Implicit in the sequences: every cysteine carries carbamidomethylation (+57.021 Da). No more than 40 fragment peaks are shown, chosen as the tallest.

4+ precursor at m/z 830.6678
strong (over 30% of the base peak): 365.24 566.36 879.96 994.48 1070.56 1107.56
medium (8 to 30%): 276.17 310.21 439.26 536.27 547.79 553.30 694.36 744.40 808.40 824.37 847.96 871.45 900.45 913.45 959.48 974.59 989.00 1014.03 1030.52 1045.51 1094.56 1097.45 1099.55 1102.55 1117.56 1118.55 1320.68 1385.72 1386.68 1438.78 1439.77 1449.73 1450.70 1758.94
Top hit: FKPLAGTDEASLDSEPLVENVLWNGNM(ox)TKK (prob. 90%)
Mods: oxidation on M27
Calculated mass: 3318.6442 Da
Matched intensity: 57%
Species: Arabidopsis thaliana
Residues whose order the peaks leave open: F1-K2, P3-E9, D13-E15, P16-V18, N20-V21, G25-K30
Peak identities:
276.17 b2
310.21 int(PLV)
439.26 int(EPLV)
553.30 int(PLVEN)
694.36 y6
744.40 y7-CH4SO
808.40 y7
847.96 y15-CH4SO++
871.45 y15-NH3++
879.96 y15++
959.48 b9
994.48 y8
1030.52 b10
1045.51 y18++
1099.55 b11-H2O
1107.56 y9
1117.56 b11
1320.68 y11
1385.72 y12-CH4SO
1449.73 y12
1758.94 y15

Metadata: The sample was obtained from Arabidopsis thaliana. The digestion used trypsin. Data were collected with HCD fragmentation on Q Exactive.